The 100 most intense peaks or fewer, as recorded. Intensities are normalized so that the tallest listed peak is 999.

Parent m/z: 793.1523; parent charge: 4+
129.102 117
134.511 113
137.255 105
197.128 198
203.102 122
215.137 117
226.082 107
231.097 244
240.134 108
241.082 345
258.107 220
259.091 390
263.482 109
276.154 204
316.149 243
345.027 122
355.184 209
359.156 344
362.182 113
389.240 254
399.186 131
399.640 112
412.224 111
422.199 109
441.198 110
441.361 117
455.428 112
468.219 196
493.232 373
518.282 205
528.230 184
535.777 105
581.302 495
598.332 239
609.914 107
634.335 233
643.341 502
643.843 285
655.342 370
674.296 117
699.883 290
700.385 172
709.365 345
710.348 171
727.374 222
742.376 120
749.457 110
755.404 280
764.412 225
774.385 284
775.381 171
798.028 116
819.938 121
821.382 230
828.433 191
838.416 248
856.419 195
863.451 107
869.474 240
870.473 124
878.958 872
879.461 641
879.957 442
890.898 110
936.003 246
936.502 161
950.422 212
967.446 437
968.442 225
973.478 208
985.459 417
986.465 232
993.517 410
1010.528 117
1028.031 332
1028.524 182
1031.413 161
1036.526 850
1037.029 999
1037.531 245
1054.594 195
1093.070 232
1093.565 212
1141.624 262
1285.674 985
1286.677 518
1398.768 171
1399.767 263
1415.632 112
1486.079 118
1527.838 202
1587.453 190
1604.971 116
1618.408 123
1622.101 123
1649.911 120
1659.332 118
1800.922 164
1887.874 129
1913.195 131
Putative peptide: ENKNLQEEISDLTEQLGSSGKTIHELEK - 0.99
Modified residues: none
Chemical formula: C133H221N37O52
Calculated mass: 3168.5786 Da
Share of listed intensity explained: 68%
Source protein: Myosin-7 (MYH7, P12883)
Position in protein: 1501-1528
Organism: Homo sapiens
Observed mass: 3168.580 Da
Fragment ions: 1037.029 y19++ isotope, 1285.674 y12, 878.958 y16++, 1036.526 y19++, 879.461 y16++ isotope, 1286.677 y12 isotope, 643.341 y12++, 581.302 b5-H2O, 879.957 y16++ 2nd isotope, 967.446 b8-H2O, 985.459 b8, 259.091 internal-EE, 493.232 b8++, 655.342 y5, 241.082 internal-EE-H2O, 709.365 b6-H2O, 359.156 internal-TEQ, 699.883 y13++, 643.843 y12++ isotope, 755.404 y14-NH3++, 1399.767 y13 isotope, 1141.624 y10, 389.240 y3, 1037.531 y19++ 2nd isotope, 231.097 internal-TE, 316.149 internal-ISD, 869.474 y7, 634.335 y12-H2O++, 986.465 b8 isotope, 1093.070 y20++, 968.442 b8-H2O isotope, 727.374 b6, 258.107 internal-QE, 1093.565 y20++ isotope, 355.184 b6-H2O++, 518.282 y4, 276.154 y2, 197.128 internal-LT-H2O, 468.219 b4-H2O, 856.419 b7, 1054.594 y9, 828.433 y15++, 700.385 y13++ isotope, 1398.768 y13, 710.348 b6-NH3, 870.473 y7 isotope, 203.102 internal-TE-CO, 129.102 y1-H2O, 215.137 internal-LT, 226.082 b2-H2O

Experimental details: Material from Homo sapiens was analysed. The sample: clinical group: histologically normal; time: fetal; material: heart; extract: basic reversed-phase peptide fractionation; method: basic reversed-phase fractionation, LTQ Orbitrap Elite; fraction: 01. Proteolytic enzyme: trypsin. Frag. method: HCD.